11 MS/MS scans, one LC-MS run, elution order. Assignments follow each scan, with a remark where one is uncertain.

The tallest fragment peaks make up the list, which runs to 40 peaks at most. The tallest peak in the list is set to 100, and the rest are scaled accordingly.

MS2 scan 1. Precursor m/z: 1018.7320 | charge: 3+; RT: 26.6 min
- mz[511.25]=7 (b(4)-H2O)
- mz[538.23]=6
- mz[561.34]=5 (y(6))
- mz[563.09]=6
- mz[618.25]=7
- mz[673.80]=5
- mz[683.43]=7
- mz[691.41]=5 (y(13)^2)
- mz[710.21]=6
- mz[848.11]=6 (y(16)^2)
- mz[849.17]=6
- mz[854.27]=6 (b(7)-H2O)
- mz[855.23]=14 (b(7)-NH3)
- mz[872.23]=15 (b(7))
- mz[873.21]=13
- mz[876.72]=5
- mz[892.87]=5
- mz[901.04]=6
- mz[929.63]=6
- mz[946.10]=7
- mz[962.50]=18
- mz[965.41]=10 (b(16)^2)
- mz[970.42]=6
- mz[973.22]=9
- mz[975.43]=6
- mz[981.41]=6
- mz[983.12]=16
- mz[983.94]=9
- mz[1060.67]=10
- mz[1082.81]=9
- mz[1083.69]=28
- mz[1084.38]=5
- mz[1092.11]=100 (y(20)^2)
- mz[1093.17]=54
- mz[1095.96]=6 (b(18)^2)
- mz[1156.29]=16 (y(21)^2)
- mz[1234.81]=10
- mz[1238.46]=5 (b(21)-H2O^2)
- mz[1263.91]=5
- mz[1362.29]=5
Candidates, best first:
1. (pyro)-QSSY(ph)SQQPYNNQGQQQNM(ox)ESSGSQGGR [0.55]
2. (pyro)-QS(ph)SYSQQPYNNQGQQQNM(ox)ESSGSQGGR [0.15]
3. (pyro)-QSS(ph)YSQQPYNNQGQQQNM(ox)ESSGSQGGR [0.10]
4. (pyro)-QSSYS(ph)QQPYNNQGQQQNM(ox)ESSGSQGGR [0.10]
The doubt is over which residue is modified.
Neutral mass: 3053.174 Da

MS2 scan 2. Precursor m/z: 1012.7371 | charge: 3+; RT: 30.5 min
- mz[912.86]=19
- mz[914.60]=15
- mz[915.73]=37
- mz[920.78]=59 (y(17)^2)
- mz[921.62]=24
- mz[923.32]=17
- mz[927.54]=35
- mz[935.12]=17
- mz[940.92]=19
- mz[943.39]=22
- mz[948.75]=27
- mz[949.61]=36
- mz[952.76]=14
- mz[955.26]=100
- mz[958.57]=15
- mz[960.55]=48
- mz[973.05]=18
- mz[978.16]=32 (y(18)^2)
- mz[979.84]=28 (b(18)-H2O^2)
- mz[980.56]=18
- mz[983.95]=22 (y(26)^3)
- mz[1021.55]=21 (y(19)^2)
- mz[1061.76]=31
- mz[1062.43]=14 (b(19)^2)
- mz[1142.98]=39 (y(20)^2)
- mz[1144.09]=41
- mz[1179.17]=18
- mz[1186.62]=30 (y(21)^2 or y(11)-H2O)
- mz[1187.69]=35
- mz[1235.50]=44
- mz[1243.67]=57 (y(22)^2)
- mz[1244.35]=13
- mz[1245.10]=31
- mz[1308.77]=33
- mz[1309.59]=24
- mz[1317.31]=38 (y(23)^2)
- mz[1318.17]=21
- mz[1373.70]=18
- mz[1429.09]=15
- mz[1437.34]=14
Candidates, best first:
1. SSTQM(ox)NSY(ph)SDSGYQEAGSFHNSQNVSK [0.30]
2. SSTQM(ox)NSYSDSGY(ph)QEAGSFHNSQNVSK [0.20]
3. SSTQM(ox)NSYSDSGYQEAGSFHNSQNVS(ph)K [0.10]
4. SSTQM(ox)NSYSDSGYQEAGSFHNS(ph)QNVSK [0.10]
The doubt is over which residue is modified.
Neutral mass: 3035.189 Da

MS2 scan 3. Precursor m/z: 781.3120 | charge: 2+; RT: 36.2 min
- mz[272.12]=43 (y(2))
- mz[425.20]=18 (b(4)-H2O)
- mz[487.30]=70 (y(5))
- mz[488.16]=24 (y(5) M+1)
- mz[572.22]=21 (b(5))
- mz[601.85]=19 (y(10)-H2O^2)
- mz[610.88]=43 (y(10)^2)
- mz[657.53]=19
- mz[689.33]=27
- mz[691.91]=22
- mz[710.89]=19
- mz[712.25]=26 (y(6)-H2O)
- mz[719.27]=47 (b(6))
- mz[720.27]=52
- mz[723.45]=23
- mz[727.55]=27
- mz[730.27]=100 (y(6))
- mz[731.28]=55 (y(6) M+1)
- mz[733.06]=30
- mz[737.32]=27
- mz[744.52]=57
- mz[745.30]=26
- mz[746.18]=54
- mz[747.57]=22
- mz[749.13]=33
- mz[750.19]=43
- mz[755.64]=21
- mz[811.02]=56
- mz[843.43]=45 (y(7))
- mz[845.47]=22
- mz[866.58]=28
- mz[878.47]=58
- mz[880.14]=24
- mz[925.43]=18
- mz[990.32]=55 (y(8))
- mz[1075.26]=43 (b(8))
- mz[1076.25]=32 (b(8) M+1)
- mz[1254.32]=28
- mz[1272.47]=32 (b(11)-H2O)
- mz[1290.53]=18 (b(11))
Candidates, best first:
1. (pyro)-QTETEM(ox)LY(ph)GSAPR [0.99]
Formula: C62H97N16O27PS | Matched intensity: 48% | Bonds covered: 6 of 12 | Neutral mass: 1560.609 Da | Residues the ladder does not order: Q1-E3, T4-E5, G9-A11, P12-R13

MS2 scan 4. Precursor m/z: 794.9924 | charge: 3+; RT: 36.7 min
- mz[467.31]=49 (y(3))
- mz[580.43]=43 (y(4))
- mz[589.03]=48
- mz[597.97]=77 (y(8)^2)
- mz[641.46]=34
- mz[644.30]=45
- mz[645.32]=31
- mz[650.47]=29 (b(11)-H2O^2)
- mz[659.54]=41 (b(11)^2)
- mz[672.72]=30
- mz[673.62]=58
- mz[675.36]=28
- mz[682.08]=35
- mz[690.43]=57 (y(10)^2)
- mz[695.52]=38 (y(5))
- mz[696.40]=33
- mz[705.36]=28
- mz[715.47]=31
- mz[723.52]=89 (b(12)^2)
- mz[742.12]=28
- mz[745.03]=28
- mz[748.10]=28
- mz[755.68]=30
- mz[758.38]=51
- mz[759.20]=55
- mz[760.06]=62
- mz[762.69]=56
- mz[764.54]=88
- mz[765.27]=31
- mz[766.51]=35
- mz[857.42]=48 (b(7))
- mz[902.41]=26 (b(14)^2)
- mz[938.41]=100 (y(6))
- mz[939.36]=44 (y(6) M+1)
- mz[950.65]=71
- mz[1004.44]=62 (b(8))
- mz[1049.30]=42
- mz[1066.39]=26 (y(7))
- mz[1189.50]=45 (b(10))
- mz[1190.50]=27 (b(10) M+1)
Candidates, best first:
1. TVHDM(ox)EQFGQQQY(ph)DIYER [0.90]
Formula: C99H144N27O38PS | Matched intensity: 44% | Bonds covered: 8 of 17 | Neutral mass: 2381.955 Da | Residues the ladder does not order: T1-Q7, G9-Q10, Y16-R18

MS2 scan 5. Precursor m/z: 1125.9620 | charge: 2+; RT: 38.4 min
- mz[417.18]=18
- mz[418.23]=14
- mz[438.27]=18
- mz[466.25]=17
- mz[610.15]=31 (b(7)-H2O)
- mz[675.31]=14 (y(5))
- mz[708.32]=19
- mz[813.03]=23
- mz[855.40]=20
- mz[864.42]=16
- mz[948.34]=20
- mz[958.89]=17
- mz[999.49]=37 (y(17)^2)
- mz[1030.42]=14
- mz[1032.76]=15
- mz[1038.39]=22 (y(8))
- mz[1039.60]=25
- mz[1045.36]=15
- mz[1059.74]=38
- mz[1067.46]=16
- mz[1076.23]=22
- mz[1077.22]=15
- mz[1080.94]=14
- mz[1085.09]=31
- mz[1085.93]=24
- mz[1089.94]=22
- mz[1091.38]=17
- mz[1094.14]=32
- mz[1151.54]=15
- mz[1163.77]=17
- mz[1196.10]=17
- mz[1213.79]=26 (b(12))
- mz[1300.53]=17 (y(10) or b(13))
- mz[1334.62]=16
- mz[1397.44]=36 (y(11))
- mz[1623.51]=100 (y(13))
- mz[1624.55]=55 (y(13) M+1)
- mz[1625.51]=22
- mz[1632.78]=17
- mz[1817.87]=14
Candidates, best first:
1. GPVSGTEPEPVYSM(ox)EAADY(ph)R [0.85]
2. GPVSGTEPEPVYS(ph)M(ox)EAADYR [0.05]
The doubt is over which residue is modified.
Formula: C93H140N23O38PS | Matched intensity: 36% | Bonds covered: 5 of 19 | Neutral mass: 2249.909 Da | Residues the ladder does not order: G1-V3, S4-E7, P8-E9, P10-Y12, S13-E15, A16-R20

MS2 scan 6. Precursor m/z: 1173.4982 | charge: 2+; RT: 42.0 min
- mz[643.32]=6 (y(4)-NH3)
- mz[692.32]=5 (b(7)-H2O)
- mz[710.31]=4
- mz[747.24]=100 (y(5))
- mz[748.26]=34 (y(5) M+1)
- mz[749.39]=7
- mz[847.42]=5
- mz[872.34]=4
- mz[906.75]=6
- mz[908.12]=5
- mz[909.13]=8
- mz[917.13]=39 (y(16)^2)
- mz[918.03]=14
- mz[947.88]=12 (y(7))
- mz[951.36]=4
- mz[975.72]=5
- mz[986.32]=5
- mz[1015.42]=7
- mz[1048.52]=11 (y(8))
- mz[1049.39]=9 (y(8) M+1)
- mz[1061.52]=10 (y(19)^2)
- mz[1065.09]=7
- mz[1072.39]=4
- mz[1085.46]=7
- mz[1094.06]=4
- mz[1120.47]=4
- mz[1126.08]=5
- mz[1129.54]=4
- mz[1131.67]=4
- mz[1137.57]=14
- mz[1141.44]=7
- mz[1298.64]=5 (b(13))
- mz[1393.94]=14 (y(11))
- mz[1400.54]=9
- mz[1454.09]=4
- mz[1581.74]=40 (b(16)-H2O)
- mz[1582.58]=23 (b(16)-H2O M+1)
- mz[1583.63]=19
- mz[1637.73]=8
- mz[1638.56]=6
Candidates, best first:
1. (pyro)-QIDSSPVGGETDETTVSQNY(ph)R [0.60]
2. (pyro)-QIDSSPVGGETDETTVS(ph)QNYR [0.25]
The doubt is over which residue is modified.
Neutral mass: 2344.982 Da

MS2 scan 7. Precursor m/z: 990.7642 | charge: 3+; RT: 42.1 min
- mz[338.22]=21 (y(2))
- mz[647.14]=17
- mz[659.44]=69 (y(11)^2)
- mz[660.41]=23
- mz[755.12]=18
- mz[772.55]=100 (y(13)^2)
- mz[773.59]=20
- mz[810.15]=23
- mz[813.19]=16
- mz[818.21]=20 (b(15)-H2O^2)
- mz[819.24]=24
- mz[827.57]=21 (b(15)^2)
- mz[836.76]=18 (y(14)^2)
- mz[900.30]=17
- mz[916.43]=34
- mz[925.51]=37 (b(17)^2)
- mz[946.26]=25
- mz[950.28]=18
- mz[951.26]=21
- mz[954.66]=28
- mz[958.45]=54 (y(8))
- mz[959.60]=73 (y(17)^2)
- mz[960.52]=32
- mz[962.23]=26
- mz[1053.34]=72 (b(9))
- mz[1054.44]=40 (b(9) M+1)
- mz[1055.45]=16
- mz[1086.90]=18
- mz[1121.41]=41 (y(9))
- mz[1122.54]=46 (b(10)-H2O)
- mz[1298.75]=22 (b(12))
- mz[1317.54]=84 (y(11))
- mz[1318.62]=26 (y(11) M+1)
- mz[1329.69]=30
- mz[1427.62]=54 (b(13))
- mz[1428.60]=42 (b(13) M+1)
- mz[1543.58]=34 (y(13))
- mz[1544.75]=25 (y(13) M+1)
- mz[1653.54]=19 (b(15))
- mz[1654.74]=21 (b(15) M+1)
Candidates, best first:
1. AELSY(ph)RGPVSGTEPEPVYSM(ox)EAADYR [0.50]
2. AELS(ph)YRGPVSGTEPEPVYSM(ox)EAADYR [0.35]
The doubt is over which residue is modified.
Neutral mass: 2969.271 Da

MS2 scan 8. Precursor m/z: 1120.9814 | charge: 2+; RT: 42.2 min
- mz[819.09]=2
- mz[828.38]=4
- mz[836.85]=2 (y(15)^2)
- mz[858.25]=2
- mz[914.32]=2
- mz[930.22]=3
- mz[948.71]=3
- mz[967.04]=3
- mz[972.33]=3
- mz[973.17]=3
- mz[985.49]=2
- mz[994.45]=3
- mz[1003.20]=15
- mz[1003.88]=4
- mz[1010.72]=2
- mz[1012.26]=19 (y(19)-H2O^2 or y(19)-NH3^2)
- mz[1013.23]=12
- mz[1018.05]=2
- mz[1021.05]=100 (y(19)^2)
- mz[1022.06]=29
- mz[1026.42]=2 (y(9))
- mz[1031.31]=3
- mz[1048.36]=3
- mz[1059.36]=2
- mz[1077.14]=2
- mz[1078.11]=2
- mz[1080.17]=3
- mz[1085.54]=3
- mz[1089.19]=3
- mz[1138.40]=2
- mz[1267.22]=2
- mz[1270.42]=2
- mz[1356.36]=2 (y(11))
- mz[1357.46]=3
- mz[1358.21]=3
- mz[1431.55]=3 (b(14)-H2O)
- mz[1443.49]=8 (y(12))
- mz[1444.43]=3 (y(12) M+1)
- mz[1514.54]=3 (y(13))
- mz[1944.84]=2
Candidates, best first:
1. LSPPSSSAASSY(ph)SFSDLNSTR [0.35]
2. LSPPSSSAASS(ph)YSFSDLNSTR [0.35]
3. LSPPSSSAAS(ph)SYSFSDLNSTR [0.10]
4. LSPPSSSAASSYS(ph)FSDLNSTR [0.05]
The doubt is over which residue is modified.
Neutral mass: 2239.948 Da

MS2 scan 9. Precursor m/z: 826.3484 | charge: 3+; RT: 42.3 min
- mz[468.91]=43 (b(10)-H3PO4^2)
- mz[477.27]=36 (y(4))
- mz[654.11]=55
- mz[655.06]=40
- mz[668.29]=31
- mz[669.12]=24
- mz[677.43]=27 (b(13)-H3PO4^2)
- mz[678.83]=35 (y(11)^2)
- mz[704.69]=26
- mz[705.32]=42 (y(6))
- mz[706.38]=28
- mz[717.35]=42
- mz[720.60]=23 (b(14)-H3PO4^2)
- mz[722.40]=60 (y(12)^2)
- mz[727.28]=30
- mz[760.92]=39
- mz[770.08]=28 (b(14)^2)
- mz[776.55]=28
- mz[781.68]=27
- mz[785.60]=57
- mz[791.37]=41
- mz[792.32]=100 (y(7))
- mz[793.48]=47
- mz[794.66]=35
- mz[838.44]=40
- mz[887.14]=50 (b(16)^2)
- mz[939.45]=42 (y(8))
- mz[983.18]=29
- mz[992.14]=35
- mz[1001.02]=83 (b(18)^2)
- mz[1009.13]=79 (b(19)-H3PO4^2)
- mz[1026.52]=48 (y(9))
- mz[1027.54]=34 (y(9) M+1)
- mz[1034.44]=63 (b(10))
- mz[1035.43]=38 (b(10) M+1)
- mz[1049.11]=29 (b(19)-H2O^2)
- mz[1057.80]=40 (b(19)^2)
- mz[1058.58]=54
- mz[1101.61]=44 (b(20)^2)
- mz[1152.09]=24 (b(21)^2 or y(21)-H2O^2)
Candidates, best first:
1. RLS(ph)PPSSSAASSY(ph)SFSDLNSTR [0.30]
2. RLS(ph)PPSSSAASS(ph)YSFSDLNSTR [0.20]
3. RLSPPS(ph)SSAASSY(ph)SFSDLNSTR [0.10]
4. RLSPPS(ph)SSAASS(ph)YSFSDLNSTR [0.05]
The doubt is over which residue is modified.
Neutral mass: 2476.023 Da

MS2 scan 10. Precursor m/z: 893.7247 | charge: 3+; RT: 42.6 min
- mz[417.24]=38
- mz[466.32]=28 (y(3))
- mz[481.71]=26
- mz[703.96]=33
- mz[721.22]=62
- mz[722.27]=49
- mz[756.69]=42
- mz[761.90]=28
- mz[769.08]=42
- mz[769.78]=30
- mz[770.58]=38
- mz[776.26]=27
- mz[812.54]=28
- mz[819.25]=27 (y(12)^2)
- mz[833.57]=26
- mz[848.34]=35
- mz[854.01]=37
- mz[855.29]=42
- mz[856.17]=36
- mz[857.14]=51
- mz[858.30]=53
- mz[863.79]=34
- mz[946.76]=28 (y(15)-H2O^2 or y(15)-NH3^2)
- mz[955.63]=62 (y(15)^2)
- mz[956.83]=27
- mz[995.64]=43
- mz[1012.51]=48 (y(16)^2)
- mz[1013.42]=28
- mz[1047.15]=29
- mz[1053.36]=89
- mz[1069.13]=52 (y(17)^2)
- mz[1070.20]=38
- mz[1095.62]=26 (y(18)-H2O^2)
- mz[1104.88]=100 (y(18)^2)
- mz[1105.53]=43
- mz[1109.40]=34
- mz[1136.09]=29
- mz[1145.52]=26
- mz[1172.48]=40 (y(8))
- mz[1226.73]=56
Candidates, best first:
1. NNY(ph)ALNTTATYAEPY(ph)RPIQYR [0.35]
2. NNY(ph)ALNTTATYAEPYRPIQY(ph)R [0.20]
3. NNY(ph)ALNTTATY(ph)AEPYRPIQYR [0.20]
4. NNY(ph)ALNTTAT(ph)YAEPYRPIQYR [0.10]
The doubt is over which residue is modified.
Neutral mass: 2678.152 Da

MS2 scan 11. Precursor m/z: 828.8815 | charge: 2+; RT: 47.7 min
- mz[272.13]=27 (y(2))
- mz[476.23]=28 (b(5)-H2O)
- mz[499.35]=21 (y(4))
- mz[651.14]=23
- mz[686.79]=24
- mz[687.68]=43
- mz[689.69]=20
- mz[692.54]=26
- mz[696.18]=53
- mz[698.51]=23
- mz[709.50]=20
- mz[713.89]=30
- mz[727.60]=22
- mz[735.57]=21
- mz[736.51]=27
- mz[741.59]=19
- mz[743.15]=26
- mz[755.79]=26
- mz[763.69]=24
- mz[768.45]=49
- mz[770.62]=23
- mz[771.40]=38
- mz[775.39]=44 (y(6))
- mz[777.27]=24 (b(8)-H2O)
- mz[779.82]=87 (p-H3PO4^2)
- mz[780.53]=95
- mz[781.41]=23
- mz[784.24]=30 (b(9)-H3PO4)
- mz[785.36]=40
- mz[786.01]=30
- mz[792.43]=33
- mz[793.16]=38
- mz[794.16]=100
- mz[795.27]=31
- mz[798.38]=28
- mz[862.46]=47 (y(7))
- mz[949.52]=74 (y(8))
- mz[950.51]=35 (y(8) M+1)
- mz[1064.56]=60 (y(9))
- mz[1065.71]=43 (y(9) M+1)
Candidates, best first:
1. APS(ph)ASVDSSLYNLPR [0.55]
2. APSAS(ph)VDSSLYNLPR [0.45]
The doubt is over which residue is modified.
Neutral mass: 1655.748 Da

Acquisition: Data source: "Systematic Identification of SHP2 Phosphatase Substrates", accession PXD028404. The biological source of the sample is Homo sapiens. Experimental condition: strain: HEK293 SHP2 knockout; material: cells; genotype: SHP2 C459S/D425A substrate-trapping mutant. Protein cleavage by trypsin. Instrument: LTQ Orbitrap Velos (fragmentation by CID). Fragments were measured at unit resolution, so match them within 0.5 m/z.